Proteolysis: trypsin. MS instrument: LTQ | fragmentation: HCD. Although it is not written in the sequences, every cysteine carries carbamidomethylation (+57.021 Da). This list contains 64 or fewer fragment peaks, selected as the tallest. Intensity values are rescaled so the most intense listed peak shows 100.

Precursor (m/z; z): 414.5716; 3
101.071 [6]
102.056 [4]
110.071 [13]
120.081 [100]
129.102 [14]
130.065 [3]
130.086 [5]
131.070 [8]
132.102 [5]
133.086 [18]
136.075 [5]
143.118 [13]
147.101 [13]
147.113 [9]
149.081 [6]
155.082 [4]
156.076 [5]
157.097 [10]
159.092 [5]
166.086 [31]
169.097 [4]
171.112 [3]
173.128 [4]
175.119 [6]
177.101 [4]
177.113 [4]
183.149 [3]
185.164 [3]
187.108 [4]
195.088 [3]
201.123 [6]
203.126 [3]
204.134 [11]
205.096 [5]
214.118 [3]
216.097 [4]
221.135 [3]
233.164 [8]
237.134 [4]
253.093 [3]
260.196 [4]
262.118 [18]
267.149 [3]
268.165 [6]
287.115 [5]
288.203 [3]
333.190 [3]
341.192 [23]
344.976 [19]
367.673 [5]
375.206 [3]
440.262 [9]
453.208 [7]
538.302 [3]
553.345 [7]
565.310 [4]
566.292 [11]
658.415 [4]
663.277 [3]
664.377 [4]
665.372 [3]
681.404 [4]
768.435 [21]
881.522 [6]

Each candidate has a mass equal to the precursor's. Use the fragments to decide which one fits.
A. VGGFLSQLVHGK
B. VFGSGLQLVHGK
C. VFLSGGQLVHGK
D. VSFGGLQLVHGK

Final answer: A, VGGFLSQLVHGK. b and y ions with a match: 10 for A, 6 for B, 6 for C and 7 for D.

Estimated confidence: 99%
Matched peaks:
mz,ion
101.071,Q immonium
110.071,H immonium
120.081,F immonium
129.102,a2
130.086,y1-17
147.113,y1
157.097,b2
173.128,internal LS-28
177.101,internal GF-28
187.108,y2-17
195.088,internal HG
201.123,internal LS
204.134,y2
205.096,internal GF
214.118,b3
216.097,internal SQ
237.134,internal VH
262.118,internal GGF
341.192,y3
440.262,y4
553.345,y5
664.377,y6-17
681.404,y6
768.435,y7
881.522,y8